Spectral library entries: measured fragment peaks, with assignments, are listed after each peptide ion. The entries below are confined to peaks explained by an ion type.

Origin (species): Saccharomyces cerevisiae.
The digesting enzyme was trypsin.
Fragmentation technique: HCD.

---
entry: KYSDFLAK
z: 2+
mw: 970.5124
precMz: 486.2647
data:
- [101.108, 7.86, "a1"]
- [120.081, 33.95, "imm F"]
- [129.103, 100.00, "y1-18"]
- [130.087, 22.91, "y1-17"]
- [136.076, 24.80, "imm Y"]
- [147.113, 41.34, "y1"]
- [200.141, 7.49, "y2-18"]
- [218.152, 17.53, "y2"]
- [331.234, 6.46, "y3"]
- [680.361, 17.37, "y6"]
- [843.434, 17.79, "y7"]
Match confidence: almost certain

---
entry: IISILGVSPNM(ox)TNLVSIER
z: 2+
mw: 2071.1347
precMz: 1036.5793
data:
- [175.119, 24.26, "y1"]
- [199.181, 35.24, "a2"]
- [201.125, 22.33, "internal IS"]
- [227.176, 34.42, "b2"]
- [296.199, 46.90, "b3-18"]
- [314.209, 61.43, "b3"]
- [357.215, 17.58, "internal LGVS"]
- [409.283, 29.22, "b4-18"]
- [427.293, 40.32, "b4"]
- [504.284, 33.44, "y4"]
- [603.349, 15.79, "y5"]
- [645.331, 32.66, "y11^2+"]
- [1225.653, 88.57, "b12-17"]
- [1289.665, 83.82, "y11"]
- [1376.692, 100.00, "y12"]
- [1468.789, 56.61, "y14-64"]
- [1532.801, 52.48, "y14"]
Match confidence: almost certain